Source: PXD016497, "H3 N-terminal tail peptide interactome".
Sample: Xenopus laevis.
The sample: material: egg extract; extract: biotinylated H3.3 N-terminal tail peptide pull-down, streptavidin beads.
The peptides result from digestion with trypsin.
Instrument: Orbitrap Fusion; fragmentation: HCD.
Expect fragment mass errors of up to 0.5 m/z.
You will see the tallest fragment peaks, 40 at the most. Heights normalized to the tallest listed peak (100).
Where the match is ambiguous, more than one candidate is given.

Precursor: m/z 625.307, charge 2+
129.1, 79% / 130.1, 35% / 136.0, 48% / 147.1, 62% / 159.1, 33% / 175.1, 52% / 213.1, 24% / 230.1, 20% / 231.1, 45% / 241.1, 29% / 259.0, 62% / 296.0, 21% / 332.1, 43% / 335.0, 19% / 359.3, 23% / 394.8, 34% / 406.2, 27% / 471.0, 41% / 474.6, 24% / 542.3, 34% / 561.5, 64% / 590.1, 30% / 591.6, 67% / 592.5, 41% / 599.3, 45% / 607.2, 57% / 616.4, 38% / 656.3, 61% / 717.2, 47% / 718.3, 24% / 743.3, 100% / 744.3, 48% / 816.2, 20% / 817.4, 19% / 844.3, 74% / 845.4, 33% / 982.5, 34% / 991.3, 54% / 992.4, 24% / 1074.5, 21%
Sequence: EEFTSGGPIGQK 99%
Molecular formula: C54H84N14O20
Theoretical neutral mass: 1248.5986 Da
Backbone bonds with an ion: 8 of 11
Neutral mass: 1248.599 Da
Labelled peaks: [(147.1, "y1"), (332.1, "y3"), (542.3, "y5"), (599.3, "y6"), (656.3, "y7"), (743.3, "y8"), (844.3, "y9"), (991.3, "y10"), (259.0, "b2"), (406.2, "b3"), (241.1, "b2-H2O"), (231.1, "a2"), (616.4, "precursor-H2O^2+"), (744.3, "y8 M+1"), (845.4, "y9 M+1"), (992.4, "y10 M+1")]